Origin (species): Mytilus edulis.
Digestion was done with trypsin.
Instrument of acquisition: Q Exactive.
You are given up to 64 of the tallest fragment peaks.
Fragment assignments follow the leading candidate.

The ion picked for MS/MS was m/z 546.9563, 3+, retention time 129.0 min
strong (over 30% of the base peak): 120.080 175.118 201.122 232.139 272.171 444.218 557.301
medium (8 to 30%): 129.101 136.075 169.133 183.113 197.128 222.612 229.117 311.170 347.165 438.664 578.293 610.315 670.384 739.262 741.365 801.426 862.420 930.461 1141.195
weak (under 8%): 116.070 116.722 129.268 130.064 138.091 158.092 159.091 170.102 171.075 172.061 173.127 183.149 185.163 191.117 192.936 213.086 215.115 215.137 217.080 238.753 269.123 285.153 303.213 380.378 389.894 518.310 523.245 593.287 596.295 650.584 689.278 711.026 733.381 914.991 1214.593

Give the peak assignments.
mz,ion
175.118,y1 +R
232.139,y2 +G
347.165,y3 +D
444.218,y4 +P
222.612,y4^2
557.301,y5 +L
670.384,y6 +L
801.426,y7 +M
930.461,y8 +E
229.117,b2 +EV
596.295,b6
158.092,y1-NH3
215.115,y2-NH3
578.293,b6-H2O
201.122,a2
169.133,int. VP-CO
197.128,int. VP
213.086,int. PD
285.153,int. NGL
311.170,int. PVN
610.315,int. PVNGLE

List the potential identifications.
EVPVNGLEMLLPDGR - confident

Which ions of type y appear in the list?
y1, y2, y3, y4, y5, y6, y7 and y8.